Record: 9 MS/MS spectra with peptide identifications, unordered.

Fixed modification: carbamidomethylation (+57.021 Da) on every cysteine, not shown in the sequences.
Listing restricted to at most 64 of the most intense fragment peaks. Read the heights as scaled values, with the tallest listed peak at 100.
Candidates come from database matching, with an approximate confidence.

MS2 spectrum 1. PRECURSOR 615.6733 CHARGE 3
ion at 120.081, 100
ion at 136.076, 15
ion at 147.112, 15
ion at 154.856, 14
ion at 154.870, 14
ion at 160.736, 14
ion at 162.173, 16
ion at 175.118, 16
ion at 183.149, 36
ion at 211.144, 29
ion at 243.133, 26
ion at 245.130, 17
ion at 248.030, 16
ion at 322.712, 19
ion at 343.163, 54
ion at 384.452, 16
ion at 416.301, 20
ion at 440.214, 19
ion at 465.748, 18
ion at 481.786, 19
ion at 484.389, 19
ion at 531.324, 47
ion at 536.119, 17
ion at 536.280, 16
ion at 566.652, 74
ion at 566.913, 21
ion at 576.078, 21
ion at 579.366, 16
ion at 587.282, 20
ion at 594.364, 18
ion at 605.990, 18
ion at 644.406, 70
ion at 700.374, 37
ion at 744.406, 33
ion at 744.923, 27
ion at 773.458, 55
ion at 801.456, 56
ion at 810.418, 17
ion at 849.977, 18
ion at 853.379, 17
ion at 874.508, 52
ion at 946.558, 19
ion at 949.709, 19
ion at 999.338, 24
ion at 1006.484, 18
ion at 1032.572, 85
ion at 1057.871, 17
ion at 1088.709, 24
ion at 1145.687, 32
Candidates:
#1 FPLNDLLSATELDKIR: confident, 99%
Modifications: none; Monoisotopic mass: 1844.0044 Da
Peaks accounted for: 120.081 F immonium | 175.118 y_1 | 183.149 PL-28 internal | 211.144 PL internal | 243.133 EL internal | 245.130 b_2 | 322.712 y_5^2+ | 343.163 LND internal | 416.301 y_3 | 440.214 PLND internal | 531.324 y_4 | 566.652 y_15^3+ | 587.282 b_5 | 644.406 y_5 | 700.374 b_6 | 744.406 y_13^2+ | 773.458 y_6 | 874.508 y_7 | 1032.572 y_9

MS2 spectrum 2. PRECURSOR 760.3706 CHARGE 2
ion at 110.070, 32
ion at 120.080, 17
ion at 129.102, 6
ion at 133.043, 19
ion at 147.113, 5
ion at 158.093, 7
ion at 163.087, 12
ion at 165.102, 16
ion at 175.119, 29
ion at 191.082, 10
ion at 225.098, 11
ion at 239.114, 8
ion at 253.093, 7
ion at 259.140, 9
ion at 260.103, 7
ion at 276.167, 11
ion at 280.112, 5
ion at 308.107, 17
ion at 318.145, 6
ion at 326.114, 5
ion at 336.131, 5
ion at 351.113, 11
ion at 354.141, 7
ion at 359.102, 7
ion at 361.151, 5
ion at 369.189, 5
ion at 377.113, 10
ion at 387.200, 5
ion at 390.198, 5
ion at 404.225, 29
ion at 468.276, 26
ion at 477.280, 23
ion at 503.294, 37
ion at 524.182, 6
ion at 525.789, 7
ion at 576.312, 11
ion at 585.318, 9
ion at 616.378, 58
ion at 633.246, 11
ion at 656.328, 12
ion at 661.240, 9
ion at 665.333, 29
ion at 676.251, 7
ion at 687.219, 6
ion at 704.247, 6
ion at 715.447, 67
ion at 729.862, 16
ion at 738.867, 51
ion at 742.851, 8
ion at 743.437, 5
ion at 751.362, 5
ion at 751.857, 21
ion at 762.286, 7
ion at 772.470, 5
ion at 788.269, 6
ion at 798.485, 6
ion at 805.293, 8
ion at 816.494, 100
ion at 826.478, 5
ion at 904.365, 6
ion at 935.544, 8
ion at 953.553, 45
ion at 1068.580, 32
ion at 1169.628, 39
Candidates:
#1 [Carbamyl]-FCTDHTVLVQTR: confident, 99%
Modifications: carbamylation on the N-terminus; Monoisotopic mass: 1518.7249 Da
Peaks accounted for: 110.070 H immonium | 120.080 F immonium | 133.043 C(cam) immonium | 158.093 y_1-17 | 163.087 a_1 | 175.119 y_1 | 191.082 b_1 | 225.098 DH-28 internal | 239.114 HT internal | 253.093 DH internal | 259.140 y_2-17 | 276.167 y_2 | 336.131 TDH-18 internal | 351.113 b_2 | 354.141 TDH internal | 359.102 CTD-18 internal | 377.113 CTD internal | 387.200 y_3-17 | 404.225 y_3 | 468.276 y_8-18^2+ | 477.280 y_8^2+ | 503.294 y_4 | 525.789 y_9-18^2+ | 576.312 y_10-18^2+ | 585.318 y_10^2+ | 616.378 y_5 | 656.328 y_11-18^2+ | 665.333 y_11^2+ | 676.251 a_5 | 704.247 b_5 | 715.447 y_6 | 751.362 precursor-18^2+ | 751.857 precursor-17^2+ | 798.485 y_7-18 | 805.293 b_6 | 816.494 y_7 | 904.365 b_7 | 935.544 y_8-18 | 953.553 y_8 | 1068.580 y_9 | 1169.628 y_10

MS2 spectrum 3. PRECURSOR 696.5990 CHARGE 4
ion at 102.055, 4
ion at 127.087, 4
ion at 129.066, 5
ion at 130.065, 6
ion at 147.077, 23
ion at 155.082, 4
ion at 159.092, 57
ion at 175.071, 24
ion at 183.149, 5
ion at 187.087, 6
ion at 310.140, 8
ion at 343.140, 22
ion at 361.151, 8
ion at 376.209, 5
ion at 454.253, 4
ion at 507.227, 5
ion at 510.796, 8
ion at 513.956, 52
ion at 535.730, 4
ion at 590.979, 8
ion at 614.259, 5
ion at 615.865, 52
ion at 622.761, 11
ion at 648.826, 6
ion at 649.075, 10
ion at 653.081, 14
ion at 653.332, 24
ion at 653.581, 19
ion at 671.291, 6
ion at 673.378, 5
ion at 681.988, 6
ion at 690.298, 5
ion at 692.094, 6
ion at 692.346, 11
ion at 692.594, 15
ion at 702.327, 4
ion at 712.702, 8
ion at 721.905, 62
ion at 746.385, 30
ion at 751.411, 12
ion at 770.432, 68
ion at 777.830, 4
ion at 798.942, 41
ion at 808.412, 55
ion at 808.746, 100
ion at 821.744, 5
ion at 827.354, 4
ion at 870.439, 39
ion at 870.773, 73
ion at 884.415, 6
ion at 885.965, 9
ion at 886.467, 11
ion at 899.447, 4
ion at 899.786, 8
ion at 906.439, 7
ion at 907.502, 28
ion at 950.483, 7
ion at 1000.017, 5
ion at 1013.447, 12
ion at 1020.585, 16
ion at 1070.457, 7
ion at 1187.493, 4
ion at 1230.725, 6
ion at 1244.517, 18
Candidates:
#1 [Carbamyl]-SSWWTHVEMGPPDPILGVTEAFKR: probable, 90%
Modifications: carbamylation on the N-terminus; Monoisotopic mass: 2782.3537 Da
Peaks accounted for: 102.055 E immonium | 127.087 GP-28 internal | 155.082 GP internal | 159.092 W immonium | 310.140 PPD internal | 376.209 y_6^2+ | 454.253 y_8^2+ | 510.796 y_9^2+ | 513.956 y_14^3+ | 615.865 y_11^2+ | 622.761 b_10^2+ | 671.291 b_11^2+ | 673.378 y_12^2+ | 692.094 precursor-18^4+ | 692.346 precursor-17^4+ | 692.594 precursor-17^4+ isotope | 721.905 y_13^2+ | 751.411 y_6 | 770.432 y_14^2+ | 798.942 y_15^2+ | 907.502 y_8 | 1020.585 y_9 | 1187.493 b_9 | 1230.725 y_11 | 1244.517 b_10

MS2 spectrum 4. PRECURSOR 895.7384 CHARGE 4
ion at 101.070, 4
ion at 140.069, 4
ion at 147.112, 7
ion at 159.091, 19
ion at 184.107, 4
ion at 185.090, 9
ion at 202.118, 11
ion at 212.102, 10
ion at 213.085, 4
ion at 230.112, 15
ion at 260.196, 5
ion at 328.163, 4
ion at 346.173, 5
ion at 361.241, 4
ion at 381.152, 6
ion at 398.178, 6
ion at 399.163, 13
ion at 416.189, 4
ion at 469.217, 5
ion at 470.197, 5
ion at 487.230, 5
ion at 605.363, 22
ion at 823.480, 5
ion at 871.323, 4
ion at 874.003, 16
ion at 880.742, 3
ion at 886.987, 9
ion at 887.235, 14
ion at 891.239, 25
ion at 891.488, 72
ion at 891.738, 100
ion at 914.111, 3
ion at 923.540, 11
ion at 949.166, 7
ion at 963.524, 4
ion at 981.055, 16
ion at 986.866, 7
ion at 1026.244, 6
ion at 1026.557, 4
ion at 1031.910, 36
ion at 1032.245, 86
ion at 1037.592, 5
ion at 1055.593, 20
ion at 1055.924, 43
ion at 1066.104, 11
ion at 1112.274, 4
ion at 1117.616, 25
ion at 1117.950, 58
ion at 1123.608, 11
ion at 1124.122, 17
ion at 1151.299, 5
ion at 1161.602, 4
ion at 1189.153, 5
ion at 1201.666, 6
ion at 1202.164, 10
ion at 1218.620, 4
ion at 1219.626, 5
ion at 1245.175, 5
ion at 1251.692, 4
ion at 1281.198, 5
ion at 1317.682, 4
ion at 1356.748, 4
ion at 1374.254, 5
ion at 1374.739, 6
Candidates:
#1 QTWAPERPLVGVN[Deamidated]GLDVTSLRPFDLVIPFTIK: probable, 90%
Modifications: deamidation on N13; Monoisotopic mass: 3578.9501 Da
Peaks accounted for: 101.070 a_1 | 147.112 y_1 | 159.091 W immonium | 202.118 a_2 | 212.102 b_2-18 | 213.085 b_2-17 | 230.112 b_2 | 260.196 y_2 | 328.163 PFT-18 internal | 346.173 PFT internal | 361.241 y_3 | 398.178 b_3-18 | 399.163 b_3-17 | 416.189 b_3 | 469.217 b_4-18 | 470.197 b_4-17 | 487.230 b_4 | 605.363 y_5 | 823.480 y_14^2+ | 874.003 y_15^2+ | 891.239 precursor-18^4+ | 891.488 precursor-17^4+ | 891.738 precursor-17^4+ isotope | 923.540 y_16^2+ | 981.055 y_17^2+ | 1031.910 y_28^3+ | 1032.245 y_28^3+ isotope | 1037.592 y_18^2+ | 1055.593 y_29^3+ | 1055.924 y_29^3+ isotope | 1066.104 y_19^2+ | 1117.616 y_30^3+ | 1117.950 y_30^3+ isotope | 1123.608 y_20^2+ | 1151.299 y_31^3+ | 1161.602 b_10-17 | 1201.666 y_22^2+ | 1202.164 y_22^2+ isotope | 1218.620 b_11-17 | 1219.626 b_11-17 isotope | 1317.682 b_12-17

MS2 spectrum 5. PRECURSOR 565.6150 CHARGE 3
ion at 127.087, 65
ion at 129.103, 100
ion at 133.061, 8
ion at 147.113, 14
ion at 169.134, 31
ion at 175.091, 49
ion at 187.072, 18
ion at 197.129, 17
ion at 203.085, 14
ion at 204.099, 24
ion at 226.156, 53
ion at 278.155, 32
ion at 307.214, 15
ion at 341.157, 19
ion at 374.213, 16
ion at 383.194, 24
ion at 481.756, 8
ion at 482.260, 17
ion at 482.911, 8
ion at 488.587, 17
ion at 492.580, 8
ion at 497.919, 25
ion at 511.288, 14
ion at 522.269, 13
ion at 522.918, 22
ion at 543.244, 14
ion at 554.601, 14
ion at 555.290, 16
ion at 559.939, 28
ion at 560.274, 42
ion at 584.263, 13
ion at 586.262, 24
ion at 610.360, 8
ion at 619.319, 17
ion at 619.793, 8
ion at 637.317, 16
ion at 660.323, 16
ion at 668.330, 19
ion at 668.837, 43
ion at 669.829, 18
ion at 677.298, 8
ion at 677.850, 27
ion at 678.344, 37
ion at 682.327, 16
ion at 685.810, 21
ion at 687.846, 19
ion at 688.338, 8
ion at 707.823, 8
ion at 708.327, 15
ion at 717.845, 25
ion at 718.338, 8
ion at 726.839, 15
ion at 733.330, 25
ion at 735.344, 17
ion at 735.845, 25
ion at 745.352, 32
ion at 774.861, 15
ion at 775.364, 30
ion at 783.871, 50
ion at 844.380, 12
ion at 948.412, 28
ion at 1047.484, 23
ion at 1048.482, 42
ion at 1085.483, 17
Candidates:
#1 KPVGEVHSQFSTGHAN: confident, 99%
Modifications: none; Monoisotopic mass: 1693.8172 Da
Peaks accounted for: 133.061 y_1 | 187.072 y_2-17 | 204.099 y_2 | 226.156 b_2 | 307.214 b_3-18 | 341.157 y_3 | 374.213 b_7^2+ | 383.194 PVGE internal | 481.756 b_9^2+ | 482.260 PVGEV internal | 511.288 b_5 | 522.918 y_15^3+ | 543.244 y_10^2+ | 555.290 b_10^2+ | 559.939 precursor-17^3+ | 560.274 precursor-17^3+ isotope | 584.263 y_11-17^2+ | 586.262 y_6 | 610.360 b_6 | 619.319 PVGEVH internal | 668.837 b_13-18^2+ | 677.298 y_13-17^2+ | 677.850 b_13^2+ | 685.810 y_13^2+ | 726.839 y_14-17^2+ | 733.330 y_7 | 735.344 y_14^2+ | 735.845 y_14^2+ isotope | 774.861 y_15-18^2+ | 775.364 y_15-17^2+ | 783.871 y_15^2+ | 948.412 y_9 | 1085.483 y_10

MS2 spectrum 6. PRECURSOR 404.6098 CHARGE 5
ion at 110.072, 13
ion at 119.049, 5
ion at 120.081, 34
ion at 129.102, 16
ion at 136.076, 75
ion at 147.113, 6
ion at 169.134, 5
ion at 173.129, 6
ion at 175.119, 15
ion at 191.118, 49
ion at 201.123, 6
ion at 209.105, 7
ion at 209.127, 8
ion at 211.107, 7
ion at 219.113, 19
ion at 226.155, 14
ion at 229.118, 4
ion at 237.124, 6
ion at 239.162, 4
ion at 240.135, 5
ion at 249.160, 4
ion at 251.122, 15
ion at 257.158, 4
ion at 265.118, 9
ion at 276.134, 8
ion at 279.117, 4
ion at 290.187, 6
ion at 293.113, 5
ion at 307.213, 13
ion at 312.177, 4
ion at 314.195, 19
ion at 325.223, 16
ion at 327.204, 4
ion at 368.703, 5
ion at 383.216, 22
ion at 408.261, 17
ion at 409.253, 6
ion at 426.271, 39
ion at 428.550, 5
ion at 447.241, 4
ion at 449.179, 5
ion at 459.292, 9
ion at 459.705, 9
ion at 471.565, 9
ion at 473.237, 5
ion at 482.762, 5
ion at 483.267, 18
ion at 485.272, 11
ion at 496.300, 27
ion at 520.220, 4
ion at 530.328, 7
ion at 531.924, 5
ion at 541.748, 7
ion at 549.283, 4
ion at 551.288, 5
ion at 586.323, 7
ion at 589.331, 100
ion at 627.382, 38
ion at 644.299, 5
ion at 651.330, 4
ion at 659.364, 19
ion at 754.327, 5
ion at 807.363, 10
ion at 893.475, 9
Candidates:
#1 KPVTYEEAHAPHYIAHR: confident, 99%
Modifications: none; Monoisotopic mass: 2018.0122 Da
Peaks accounted for: 110.072 H immonium | 136.076 Y immonium | 173.129 VT-28 internal | 175.119 y_1 | 201.123 VT internal | 209.105 AH internal | 209.127 b_2-17 | 226.155 b_2 | 237.124 TY-28 internal | 265.118 TY internal | 293.113 YE internal | 307.213 b_3-18 | 312.177 y_2 | 325.223 b_3 | 383.216 y_3 | 408.261 b_4-18 | 426.271 b_4 | 447.241 y_7^2+ | 482.762 y_8^2+ | 496.300 y_4 | 531.924 y_13^3+ | 551.288 y_9^2+ | 589.331 b_5 | 651.330 y_11^2+ | 659.364 y_5 | 893.475 y_7

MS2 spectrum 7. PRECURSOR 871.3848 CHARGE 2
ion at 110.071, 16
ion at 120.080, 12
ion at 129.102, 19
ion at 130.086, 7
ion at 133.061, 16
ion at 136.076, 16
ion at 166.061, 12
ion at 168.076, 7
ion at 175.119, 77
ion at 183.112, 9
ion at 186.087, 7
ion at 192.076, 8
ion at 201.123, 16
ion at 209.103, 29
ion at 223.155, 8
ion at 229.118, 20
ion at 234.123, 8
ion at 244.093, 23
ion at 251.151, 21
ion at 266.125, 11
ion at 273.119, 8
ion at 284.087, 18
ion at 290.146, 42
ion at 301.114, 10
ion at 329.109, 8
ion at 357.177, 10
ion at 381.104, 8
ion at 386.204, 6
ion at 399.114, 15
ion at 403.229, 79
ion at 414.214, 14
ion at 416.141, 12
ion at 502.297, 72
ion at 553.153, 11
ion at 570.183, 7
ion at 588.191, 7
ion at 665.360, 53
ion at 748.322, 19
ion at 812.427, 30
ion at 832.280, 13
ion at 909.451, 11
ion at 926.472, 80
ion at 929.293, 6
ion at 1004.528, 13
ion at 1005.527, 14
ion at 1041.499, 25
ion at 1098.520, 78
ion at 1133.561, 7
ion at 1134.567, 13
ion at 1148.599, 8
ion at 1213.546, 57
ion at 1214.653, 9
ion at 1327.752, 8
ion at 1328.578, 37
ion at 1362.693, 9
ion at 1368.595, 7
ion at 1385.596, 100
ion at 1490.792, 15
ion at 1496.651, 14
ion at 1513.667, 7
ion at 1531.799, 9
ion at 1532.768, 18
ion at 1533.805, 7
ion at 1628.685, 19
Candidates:
#1 IDQGDDGDNFYVIDR: confident, 99%
Modifications: none; Monoisotopic mass: 1740.7591 Da
Peaks accounted for: 120.080 F immonium | 136.076 Y immonium | 175.119 y_1 | 186.087 QG internal | 201.123 a_2 | 229.118 b_2 | 244.093 DQ internal | 273.119 y_2-17 | 290.146 y_2 | 301.114 DQG internal | 357.177 b_3 | 386.204 y_3-17 | 403.229 y_3 | 416.141 DQGD internal | 502.297 y_4 | 665.360 y_5 | 748.322 y_13-18^2+ | 812.427 y_6 | 909.451 y_7-17 | 926.472 y_7 | 1041.499 y_8 | 1098.520 y_9 | 1213.546 y_10 | 1328.578 y_11 | 1385.596 y_12 | 1513.667 y_13 | 1628.685 y_14

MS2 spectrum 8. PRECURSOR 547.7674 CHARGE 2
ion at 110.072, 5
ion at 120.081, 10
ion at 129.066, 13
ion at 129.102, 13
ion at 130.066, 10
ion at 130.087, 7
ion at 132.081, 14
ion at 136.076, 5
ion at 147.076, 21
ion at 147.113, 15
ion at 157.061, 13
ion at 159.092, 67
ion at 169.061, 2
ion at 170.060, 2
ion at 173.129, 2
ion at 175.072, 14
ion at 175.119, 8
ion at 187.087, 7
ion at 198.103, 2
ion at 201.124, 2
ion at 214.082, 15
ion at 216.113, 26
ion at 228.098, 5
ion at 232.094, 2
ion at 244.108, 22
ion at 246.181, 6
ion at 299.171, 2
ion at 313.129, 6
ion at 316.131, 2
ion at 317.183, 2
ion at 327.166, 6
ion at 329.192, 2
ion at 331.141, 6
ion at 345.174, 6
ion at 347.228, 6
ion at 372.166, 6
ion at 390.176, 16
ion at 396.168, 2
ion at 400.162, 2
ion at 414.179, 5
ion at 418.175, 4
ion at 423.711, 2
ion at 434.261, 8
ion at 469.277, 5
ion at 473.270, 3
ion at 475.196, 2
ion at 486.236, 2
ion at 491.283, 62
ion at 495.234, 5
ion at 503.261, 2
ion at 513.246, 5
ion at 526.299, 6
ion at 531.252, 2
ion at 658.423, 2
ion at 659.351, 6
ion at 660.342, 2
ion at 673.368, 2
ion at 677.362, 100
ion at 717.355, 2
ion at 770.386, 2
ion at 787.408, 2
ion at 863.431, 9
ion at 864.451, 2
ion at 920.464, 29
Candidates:
#1 SSGWWGSTVK: confident, 99%
Modifications: none; Monoisotopic mass: 1093.5193 Da
Peaks accounted for: 129.102 y_1-18 | 130.087 y_1-17 | 147.076 a_2 | 147.113 y_1 | 157.061 b_2-18 | 159.092 W immonium | 173.129 TV-28 internal | 175.072 b_2 | 201.124 TV internal | 214.082 b_3-18 | 216.113 GW-28 internal | 232.094 b_3 | 244.108 GW internal | 246.181 y_2 | 313.129 SGW-18 internal | 331.141 SGW internal | 345.174 GSTV internal | 347.228 y_3 | 390.176 a_4 | 400.162 b_4-18 | 418.175 b_4 | 423.711 y_7-17^2+ | 434.261 y_4 | 473.270 y_5-18 | 491.283 y_5 | 659.351 y_6-18 | 660.342 y_6-17 | 677.362 y_6 | 863.431 y_7 | 920.464 y_8

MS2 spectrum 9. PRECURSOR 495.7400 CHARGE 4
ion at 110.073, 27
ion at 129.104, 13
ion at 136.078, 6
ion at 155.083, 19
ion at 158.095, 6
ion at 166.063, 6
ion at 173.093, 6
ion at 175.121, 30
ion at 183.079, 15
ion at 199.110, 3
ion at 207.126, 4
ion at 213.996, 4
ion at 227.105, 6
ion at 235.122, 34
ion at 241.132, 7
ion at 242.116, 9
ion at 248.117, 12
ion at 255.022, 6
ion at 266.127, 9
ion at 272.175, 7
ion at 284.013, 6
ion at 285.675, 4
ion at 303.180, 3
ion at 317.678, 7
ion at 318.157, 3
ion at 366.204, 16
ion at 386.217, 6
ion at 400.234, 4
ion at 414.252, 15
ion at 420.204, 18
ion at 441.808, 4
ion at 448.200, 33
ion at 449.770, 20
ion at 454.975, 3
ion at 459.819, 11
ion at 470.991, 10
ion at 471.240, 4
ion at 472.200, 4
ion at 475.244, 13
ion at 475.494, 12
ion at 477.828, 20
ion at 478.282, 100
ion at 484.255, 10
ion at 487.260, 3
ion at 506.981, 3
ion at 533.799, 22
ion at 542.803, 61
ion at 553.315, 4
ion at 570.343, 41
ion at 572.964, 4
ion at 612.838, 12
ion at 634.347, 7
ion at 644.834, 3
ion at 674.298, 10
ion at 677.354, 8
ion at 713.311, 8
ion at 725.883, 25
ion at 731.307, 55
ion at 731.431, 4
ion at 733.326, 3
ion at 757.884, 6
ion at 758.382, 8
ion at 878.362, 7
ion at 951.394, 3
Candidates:
#1 EAGAHPEGM[Oxidation]EGATRPGLQR: confident, 99%
Modifications: oxidation on M9; Monoisotopic mass: 1978.9279 Da
Peaks accounted for: 110.073 H immonium | 155.083 PG internal | 158.095 y_1-17 | 173.093 a_2 | 175.121 y_1 | 183.079 b_2-18 | 199.110 PE-28 internal | 207.126 HP-28 internal | 227.105 PE internal | 235.122 HP internal | 266.127 GAH internal | 285.675 y_5^2+ | 303.180 y_2 | 386.217 GATR internal | 414.252 y_7^2+ | 448.200 b_5-18 | 449.770 y_8^2+ | 478.282 y_9^2+ | 533.799 y_10-18^2+ | 542.803 y_10^2+ | 553.315 y_5-17 | 570.343 y_5 | 612.838 y_12-64^2+ | 644.834 y_12^2+ | 674.298 b_7-18 | 725.883 y_14-64^2+ | 757.884 y_14^2+ | 758.382 y_14^2+ isotope | 878.362 b_9-18

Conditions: Sampled organism(s): Homo sapiens. Acquired with HCD fragmentation.